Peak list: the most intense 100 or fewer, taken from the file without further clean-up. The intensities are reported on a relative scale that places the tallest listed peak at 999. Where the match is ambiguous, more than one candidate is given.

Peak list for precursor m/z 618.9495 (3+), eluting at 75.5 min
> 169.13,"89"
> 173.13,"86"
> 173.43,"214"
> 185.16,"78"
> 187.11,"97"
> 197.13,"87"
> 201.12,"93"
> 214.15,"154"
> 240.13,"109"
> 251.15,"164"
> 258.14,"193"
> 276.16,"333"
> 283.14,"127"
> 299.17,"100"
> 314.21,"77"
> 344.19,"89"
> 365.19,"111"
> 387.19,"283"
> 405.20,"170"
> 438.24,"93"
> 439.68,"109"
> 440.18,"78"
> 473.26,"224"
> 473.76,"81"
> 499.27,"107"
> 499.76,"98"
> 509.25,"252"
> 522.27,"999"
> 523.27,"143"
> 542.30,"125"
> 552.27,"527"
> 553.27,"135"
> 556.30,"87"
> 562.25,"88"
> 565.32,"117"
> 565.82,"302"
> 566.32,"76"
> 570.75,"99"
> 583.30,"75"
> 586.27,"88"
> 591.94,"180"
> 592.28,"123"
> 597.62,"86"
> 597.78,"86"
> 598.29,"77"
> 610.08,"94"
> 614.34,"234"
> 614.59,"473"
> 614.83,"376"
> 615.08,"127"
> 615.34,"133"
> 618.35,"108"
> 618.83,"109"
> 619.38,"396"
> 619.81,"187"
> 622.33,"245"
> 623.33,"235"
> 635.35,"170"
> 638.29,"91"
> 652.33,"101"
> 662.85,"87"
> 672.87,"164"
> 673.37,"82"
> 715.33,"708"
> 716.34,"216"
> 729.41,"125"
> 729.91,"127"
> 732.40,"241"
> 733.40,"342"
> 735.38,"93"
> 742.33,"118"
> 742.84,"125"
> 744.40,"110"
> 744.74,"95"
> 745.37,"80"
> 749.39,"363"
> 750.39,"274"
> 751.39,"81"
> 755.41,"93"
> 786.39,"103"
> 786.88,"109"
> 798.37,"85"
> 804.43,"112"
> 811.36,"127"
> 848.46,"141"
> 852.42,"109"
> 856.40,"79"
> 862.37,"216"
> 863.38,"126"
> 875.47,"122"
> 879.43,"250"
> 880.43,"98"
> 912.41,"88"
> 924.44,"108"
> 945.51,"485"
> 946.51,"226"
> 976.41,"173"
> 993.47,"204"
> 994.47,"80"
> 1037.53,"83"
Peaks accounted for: y2 +EK 276.16, y3 +E 405.20, y4 +F 552.27, y5 +Y 715.33, y6 +M[Oxidation] 862.37, y7 +N 976.41, y12^2 742.33, b5 509.25, b6 +I 622.33, b9 +GAE 879.43, b10 +N 993.47, b11^2 +M[Oxidation] 570.75, y2-H2O 258.14, y3-H2O 387.19, y6-CH4SO 798.37, y7-CH4SO 912.41, b11-NH3^2 562.25, precursor-CH4SO^3 597.62, internal NIH 365.19, internal YFE 440.18, y4+i 553.27, y5+i 716.34, y6+i 863.38, b9+i 880.43, b10+i 994.47
Call: GSNIHIGAENM[Oxidation]YFEEK, firm, 99%
Chemical formula: C80H119N21O28S | Share of listed intensity explained: 29% | Bonds covered: 9 of 15 | Protein match: Triosephosphate isomerase (tpiA, C0CYP1) | Order taken from the database: G1-I4, G7-E9, E15-K16

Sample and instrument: Experimental condition: material: cell lysate; treatment: vehicle (DMSO); time: 4 h. enzyme=trypsin. Measurements were performed with Orbitrap Fusion as the instrument.